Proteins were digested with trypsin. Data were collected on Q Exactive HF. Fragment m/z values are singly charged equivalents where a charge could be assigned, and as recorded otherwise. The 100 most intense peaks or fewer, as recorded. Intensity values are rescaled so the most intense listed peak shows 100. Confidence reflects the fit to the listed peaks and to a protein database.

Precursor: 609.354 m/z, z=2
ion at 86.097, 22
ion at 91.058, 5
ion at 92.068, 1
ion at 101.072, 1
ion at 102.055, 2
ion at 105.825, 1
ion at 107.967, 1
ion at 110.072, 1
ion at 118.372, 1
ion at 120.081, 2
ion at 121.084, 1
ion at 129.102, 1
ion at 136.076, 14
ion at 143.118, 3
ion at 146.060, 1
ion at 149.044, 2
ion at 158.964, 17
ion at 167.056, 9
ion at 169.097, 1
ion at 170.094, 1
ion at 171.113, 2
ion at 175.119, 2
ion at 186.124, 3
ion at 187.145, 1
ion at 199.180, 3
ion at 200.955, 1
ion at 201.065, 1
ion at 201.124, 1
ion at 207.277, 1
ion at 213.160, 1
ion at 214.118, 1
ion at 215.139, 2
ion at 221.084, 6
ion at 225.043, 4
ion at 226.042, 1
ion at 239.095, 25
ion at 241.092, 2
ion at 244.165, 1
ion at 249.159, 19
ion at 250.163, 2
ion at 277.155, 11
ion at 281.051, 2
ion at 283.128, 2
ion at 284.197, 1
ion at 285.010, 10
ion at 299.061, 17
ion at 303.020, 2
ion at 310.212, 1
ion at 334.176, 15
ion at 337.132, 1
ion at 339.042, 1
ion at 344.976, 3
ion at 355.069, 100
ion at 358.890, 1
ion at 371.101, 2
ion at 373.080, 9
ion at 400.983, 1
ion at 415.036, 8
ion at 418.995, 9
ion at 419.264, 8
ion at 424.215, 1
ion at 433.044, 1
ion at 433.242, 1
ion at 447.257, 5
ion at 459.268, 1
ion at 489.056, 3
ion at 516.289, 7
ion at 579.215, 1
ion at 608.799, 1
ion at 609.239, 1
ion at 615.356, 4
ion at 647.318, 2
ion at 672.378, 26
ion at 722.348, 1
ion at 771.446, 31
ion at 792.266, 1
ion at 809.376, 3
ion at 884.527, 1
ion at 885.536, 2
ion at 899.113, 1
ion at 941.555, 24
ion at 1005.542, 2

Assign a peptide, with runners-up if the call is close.
YLGIVGVGNIGR
How sure: 99%

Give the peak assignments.
86.097: Imm-L/I, 136.076: Imm-Y, 175.119: y1, 214.118: int(GVG), 249.159: a2, 250.163: a2 isotope, 277.155: b2, 284.197: int(LGI), 334.176: b3, 419.264: a4, 447.257: b4, 459.268: y4, 516.289: y5, 615.356: y6, 672.378: y7, 771.446: y8, 884.527: y9, 941.555: y10

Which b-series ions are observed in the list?
b2, b3 and b4.

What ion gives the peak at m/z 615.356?
Identity of m/z 615.356: y6 - the last 6 residues (VGNIGR), charge 1+.

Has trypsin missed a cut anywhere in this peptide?
No, none.

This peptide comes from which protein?
2-hydroxyacid dehydrogenase (NVIE_016370, A0A060HH33), residues 147 to 158.